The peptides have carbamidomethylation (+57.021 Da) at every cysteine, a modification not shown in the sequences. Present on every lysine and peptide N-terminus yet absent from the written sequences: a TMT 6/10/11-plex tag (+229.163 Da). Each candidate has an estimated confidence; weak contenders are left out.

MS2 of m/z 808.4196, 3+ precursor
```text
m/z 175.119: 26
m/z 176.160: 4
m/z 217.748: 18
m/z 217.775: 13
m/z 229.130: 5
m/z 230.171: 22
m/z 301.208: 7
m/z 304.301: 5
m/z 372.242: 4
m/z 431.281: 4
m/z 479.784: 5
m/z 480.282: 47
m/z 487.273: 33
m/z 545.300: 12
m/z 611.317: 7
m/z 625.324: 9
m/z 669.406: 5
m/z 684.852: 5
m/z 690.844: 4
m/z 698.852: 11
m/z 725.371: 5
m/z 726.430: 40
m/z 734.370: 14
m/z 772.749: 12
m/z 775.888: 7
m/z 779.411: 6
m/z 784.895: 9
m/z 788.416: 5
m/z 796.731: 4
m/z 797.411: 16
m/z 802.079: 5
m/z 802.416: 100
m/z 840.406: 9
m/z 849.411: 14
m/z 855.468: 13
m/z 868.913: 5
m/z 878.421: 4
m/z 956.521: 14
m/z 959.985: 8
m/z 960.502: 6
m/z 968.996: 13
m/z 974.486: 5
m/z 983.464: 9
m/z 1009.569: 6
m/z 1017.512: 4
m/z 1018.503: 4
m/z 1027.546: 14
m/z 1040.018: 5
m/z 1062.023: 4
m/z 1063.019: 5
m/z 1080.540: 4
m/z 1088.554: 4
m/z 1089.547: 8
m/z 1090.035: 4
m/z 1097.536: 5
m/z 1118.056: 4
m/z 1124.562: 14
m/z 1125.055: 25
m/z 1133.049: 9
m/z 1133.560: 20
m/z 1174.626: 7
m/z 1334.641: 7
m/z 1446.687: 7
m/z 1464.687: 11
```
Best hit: none found
Precursor neutral mass: 2422.237 Da

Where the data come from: The sample derives from Rattus norvegicus. Experimental condition: material: adenohypophysis; multiplexed conditions: negative control and GnRH (gonadorelin) treated. Enzyme: trypsin. These are HCD spectra acquired on Q Exactive HF.